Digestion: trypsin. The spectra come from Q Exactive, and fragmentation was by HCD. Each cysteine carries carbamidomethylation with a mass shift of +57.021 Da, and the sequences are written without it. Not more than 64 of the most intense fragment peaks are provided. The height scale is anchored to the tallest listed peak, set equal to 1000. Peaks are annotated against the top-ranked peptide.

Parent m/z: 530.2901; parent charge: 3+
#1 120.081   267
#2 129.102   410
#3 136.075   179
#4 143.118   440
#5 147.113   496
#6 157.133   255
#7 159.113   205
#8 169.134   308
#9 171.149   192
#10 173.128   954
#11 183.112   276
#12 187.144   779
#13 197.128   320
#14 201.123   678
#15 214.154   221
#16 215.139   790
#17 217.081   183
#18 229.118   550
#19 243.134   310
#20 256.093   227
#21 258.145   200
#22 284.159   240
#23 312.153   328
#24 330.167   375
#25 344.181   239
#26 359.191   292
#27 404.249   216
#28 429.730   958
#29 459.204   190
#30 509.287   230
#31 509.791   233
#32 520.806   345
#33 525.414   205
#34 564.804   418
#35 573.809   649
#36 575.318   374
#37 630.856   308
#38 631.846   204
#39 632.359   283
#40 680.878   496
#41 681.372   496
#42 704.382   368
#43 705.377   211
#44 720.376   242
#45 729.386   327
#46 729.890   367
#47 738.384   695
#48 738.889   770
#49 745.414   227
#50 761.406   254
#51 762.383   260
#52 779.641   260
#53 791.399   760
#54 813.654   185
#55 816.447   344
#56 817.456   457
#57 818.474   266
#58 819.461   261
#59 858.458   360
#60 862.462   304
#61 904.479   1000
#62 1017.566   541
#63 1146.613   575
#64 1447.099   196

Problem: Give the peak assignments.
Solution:
- y1 +K, 147.113
- y5, 575.318
- y7 +TD, 791.399
- y8 +I, 904.479
- y9 +I, 1017.566
- y9²⁺, 509.287
- y10 +E, 1146.613
- y10²⁺, 573.809
- y12²⁺ +TI, 680.878
- y13²⁺ +D, 738.384
- b2 +ID, 229.118
- b3 +T, 330.167
- y1-H2O, 129.102
- y10-H2O²⁺, 564.804
- y13-H2O²⁺, 729.386
- b3-H2O, 312.153
- a2, 201.123
- int TIE, 344.181
- int DTIE, 459.204
- y9²⁺+i, 509.791
- y13-H2O²⁺+i, 729.890
- y13²⁺+i, 738.889

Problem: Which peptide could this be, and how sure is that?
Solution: IDTIEIITDRQSGK, probability 0.99
Probable second peptide in the scan: SLPEIDGLSK [z=2] - y4 404.249, y6 632.359, y7 761.406, y8 858.458